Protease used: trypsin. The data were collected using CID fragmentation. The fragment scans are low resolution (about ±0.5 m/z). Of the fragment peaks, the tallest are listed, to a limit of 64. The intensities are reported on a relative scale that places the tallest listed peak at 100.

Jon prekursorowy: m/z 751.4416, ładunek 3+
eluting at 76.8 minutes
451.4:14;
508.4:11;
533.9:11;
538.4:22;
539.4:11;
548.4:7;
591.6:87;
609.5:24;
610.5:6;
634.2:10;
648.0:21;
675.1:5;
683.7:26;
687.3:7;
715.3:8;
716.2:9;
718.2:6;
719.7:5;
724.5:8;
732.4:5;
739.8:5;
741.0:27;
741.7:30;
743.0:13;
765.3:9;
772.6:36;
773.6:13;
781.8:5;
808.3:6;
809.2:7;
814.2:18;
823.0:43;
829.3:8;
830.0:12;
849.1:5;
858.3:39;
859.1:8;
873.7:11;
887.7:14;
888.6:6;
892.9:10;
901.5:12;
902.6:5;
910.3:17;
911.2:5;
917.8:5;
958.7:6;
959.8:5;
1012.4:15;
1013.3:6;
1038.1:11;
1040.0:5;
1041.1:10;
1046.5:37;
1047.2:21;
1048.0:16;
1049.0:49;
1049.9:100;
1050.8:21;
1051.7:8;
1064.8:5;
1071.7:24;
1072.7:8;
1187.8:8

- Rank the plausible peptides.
  (tmtpro)-ESIK(tmtpro)DLADYASK(tmtpro), probability 0.99

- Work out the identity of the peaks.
  451.4 y1, 533.9 b4^2, 538.4 y2, 591.6 b5^2, 609.5 y3, 610.5 y3+i, 648.0 b6^2, 683.7 b7^2, 741.0 b8^2, 772.6 y4, 773.6 y4+i, 849.1 b10-H2O^2, 858.3 b10^2, 887.7 y5, 888.6 y5+i, 910.3 y11^2, 958.7 y6, 959.8 y6+i, 1071.7 y7, 1072.7 y7+i